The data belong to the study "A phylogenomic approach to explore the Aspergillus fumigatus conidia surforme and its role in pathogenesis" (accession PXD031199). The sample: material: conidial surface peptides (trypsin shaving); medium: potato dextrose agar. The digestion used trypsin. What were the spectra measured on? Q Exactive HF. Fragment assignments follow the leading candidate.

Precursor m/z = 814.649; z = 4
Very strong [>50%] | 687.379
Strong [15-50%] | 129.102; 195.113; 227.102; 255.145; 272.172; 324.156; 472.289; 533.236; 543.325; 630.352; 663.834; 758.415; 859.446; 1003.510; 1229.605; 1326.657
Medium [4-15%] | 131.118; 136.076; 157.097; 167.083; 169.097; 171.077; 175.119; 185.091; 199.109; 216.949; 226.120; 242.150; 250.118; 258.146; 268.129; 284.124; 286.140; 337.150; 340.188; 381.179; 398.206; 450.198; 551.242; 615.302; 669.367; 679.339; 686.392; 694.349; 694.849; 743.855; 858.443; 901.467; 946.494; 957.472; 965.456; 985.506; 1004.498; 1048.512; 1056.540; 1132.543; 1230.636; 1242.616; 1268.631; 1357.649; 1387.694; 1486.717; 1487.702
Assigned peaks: 129.10 [VG-CO internal] | 157.10 [VG internal] | 167.08 [PS-H2O internal] | 169.10 [AP internal] | 175.12 [y1] | 185.09 [PS internal] | 195.11 [PP internal] | 199.11 [EP-CO internal] | 227.10 [EP internal] | 255.15 [y2-NH3] | 272.17 [y2] | 284.12 [PEG internal] | 286.14 [IGD internal] | 324.16 [PPE internal] | 381.18 [PPEG internal] | 472.29 [y4] | 543.33 [y5] | 615.30 [y13 2+] | 630.35 [y6] | 663.83 [y14 2+] | 669.37 [b6-NH3] | 679.34 [b13 2+] | 686.39 [b6] | 687.38 [y7] | 743.86 [b14 2+] | 758.42 [y8] | 858.44 [b8] | 946.49 [y10] | 965.46 [b19 2+] | 985.51 [y11-H2O] | 1003.51 [y11] | 1132.54 [y12] | 1229.61 [y13] | 1326.66 [y14] | 1357.65 [b13] | 1486.72 [b14]
Match: SRKSNIGDVGLDDEPSTSAPPEGSTAGSASLPR (secure)
Molecular formula: C133H219N41O54
Calculated mass: 3254.5651 Da
Bond coverage: 16 of 32
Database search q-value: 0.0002
Order not shown by the fragments: S1-I6, G7-D8, V9-D13, P15-A19, S24-T25, S30-L31